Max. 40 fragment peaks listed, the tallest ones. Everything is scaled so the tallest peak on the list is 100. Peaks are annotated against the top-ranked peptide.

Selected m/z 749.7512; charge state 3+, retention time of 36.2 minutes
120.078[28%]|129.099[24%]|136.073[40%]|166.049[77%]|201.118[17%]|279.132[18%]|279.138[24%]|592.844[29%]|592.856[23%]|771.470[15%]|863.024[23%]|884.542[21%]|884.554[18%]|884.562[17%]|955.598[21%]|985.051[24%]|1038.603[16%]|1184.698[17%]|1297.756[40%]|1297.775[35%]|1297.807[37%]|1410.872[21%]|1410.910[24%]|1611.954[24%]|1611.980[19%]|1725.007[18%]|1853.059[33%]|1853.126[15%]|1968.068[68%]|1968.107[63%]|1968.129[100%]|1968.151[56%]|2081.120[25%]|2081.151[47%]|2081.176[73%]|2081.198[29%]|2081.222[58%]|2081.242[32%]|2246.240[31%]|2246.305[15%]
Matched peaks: 166.049: y1 | 1297.775: b12 | 592.844: b11^2+ | 279.138: y2 | 985.051: b18^2+ | 1611.954: b15 | 863.024: b16^2+ | 955.598: b9 | 1410.872: b13 | 884.542: b8 | 1725.007: b16 | 1184.698: b11 | 1038.603: b10-H2O | 771.470: b7
Rank 1: APPVRHLIATQLLSNLEDIM[+15.9949] (confidence 0.99)
Chemical formula: C99H167N27O30S | Theoretical neutral mass: 2246.2093 Da | Precursor error: +10.0 ppm | Share of listed intensity explained: 28% | From protein: Adhesion G protein-coupled receptor E5 (ADGRE5, P48960) | Location: 319-338 | Neutral mass: 2246.232 Da

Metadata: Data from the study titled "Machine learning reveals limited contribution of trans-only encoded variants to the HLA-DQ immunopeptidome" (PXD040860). Sample from Homo sapiens. Conditions of this sample: run type: fraction series; strain: IHW09013; material: HLA-homozygous B lymphoblastoid cells; medium: RPMI with 15% fetal bovine serum and sodium pyruvate; extract: HLA-DQ-bound peptides (SPVL3 antibody affinity eluate); fraction: RP-HPLC fraction 29. Sample preparation did not include digestion with a protease. Acquired on TripleTOF 5600.